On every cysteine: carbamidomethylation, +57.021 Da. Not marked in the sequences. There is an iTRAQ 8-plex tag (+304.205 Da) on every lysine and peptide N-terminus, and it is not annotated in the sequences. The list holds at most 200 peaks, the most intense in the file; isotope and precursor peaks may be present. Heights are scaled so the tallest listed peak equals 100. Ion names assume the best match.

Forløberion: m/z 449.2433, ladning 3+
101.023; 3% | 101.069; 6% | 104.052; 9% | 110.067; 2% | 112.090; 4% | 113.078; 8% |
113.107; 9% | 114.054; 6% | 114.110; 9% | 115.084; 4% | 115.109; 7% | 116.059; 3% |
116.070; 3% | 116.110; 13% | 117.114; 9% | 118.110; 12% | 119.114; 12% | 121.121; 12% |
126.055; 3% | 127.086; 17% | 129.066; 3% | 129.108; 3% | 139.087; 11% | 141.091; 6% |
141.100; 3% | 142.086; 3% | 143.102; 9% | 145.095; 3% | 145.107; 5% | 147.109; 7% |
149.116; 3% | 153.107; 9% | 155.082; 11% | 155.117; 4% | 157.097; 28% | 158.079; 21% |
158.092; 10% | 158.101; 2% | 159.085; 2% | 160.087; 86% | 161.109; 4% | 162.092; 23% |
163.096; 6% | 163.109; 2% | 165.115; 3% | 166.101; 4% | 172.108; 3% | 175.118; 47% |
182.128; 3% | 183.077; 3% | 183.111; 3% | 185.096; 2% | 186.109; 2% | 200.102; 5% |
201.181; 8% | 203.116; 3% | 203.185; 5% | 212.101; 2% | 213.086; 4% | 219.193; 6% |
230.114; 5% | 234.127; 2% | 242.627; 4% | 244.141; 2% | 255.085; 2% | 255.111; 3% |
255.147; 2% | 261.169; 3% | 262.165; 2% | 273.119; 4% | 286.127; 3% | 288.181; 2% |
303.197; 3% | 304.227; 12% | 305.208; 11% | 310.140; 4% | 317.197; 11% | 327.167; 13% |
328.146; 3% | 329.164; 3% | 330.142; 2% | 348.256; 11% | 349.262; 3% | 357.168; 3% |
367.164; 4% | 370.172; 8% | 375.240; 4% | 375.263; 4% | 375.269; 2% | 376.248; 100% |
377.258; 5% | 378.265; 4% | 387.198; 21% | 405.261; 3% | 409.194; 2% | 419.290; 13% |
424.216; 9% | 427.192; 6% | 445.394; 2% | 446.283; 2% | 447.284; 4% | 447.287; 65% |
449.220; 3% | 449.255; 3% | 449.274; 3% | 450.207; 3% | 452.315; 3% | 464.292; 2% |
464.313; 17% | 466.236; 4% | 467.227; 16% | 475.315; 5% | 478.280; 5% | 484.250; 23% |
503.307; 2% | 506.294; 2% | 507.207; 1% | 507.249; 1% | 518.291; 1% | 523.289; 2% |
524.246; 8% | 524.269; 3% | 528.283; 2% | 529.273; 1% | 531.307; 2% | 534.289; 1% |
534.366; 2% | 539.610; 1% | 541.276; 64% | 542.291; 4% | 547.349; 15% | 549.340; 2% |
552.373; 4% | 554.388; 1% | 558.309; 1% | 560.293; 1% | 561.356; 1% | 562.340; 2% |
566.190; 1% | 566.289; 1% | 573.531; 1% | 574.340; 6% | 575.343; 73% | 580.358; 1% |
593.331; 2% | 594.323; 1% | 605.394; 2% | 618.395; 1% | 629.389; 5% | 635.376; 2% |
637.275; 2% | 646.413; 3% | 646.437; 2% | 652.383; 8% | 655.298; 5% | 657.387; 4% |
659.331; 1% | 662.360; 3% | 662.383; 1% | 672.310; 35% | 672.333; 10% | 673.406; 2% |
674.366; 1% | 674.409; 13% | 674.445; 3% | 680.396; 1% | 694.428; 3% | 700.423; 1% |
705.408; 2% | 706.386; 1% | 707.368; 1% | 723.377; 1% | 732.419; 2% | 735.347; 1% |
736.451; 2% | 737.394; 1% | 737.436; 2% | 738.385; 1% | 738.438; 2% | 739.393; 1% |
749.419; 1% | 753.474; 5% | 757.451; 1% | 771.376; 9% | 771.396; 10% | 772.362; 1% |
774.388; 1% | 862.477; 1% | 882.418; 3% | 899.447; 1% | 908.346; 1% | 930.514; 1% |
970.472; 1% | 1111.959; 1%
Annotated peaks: 175.118 y1, 387.198 y3, 484.250 y4, 242.627 y4^2+, 541.276 y5, 672.310 y6, 771.376 y7, 899.447 y8, 970.472 y9, 376.248 b1, 447.287 b2, 575.343 b3, 674.409 b4, 862.477 b6, 158.092 y1-NH3, 273.119 y2-NH3, 370.172 y3-NH3, 185.096 y3-H2O^2+, 466.236 y4-H2O, 467.227 y4-NH3, 524.246 y5-NH3, 328.146 y6-NH3^2+, 882.418 y8-NH3, 558.309 b3-NH3, 657.387 b4-NH3, 348.256 a1, 419.290 a2, 547.349 a3, 646.413 a4, 127.086 internal-GP-CO, 155.082 internal-GP, 172.108 internal-AQ-CO, 200.102 internal-AQ, 213.086 internal-PD, 310.140 internal-PPD, 101.069 imm Q, 104.052 imm M, 113.107 reporter ion, 114.110 reporter ion, 115.109 reporter ion, 116.110 reporter ion, 117.114 reporter ion, 118.110 reporter ion, 119.114 reporter ion, 121.121 reporter ion, 349.262 a1 iso1
Ranked matches:
1. AAQVMGPPDR [99%]
PTMs: only the fixed ones | Elemental formula: C50[13C]7H96N17[15N]O17S | Explained intensity: 52% | Cleavages seen: 8 of 9 | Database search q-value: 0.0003 | Species: Mus musculus | Neutral mass: 1344.708 Da | Order taken from the database: P8-D9

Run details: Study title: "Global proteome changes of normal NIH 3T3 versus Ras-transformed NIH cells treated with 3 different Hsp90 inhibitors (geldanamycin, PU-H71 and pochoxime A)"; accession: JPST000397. The specimen is from Mus musculus. Recorded for this sample: material: cultured fibroblast cells; time: 24 h treatment; medium: DMEM with 10% fetal bovine serum; mixed in run: normal NIH-3T3 and Ras-transformed NIH-3T3 cells treated with vehicle (DMSO), geldanamycin, PU-H71 or pochoxime A. Protein cleavage by trypsin. What were the spectra measured on? TripleTOF 5600.